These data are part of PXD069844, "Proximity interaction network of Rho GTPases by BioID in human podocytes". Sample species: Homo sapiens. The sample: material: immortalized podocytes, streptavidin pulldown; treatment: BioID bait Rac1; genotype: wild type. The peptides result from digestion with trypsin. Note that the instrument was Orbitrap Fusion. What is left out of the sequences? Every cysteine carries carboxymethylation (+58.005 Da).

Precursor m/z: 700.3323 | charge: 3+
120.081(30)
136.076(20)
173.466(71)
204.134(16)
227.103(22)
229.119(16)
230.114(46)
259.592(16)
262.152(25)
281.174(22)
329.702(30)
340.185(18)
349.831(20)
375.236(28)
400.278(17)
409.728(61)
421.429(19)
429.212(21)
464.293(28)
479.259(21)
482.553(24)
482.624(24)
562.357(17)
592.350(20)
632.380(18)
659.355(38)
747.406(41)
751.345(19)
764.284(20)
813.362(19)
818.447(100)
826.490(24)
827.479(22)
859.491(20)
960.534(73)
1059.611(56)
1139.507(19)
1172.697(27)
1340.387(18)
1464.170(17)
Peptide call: LDTFCGSPPYAAPELFQGK
Match confidence: 90%
Competing matches: nothing close
PTMs: only the fixed ones; Precursor mass error: +1.6 ppm; Bonds covered: 7 of 18; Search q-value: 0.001; Order not fixed by the main ion series: L1-D2, T3-S7, P8-Y10, P13-E14, F16-Q17, G18-K19
Matched peaks:
204.134 → y2+
479.259 → y4+
592.350 → y5+
818.447 → y7+
409.728 → y7++
960.534 → y9+
659.355 → y12++
229.119 → b2+
764.284 → b7-H2O+
120.081 → Imm-F
136.076 → Imm-Y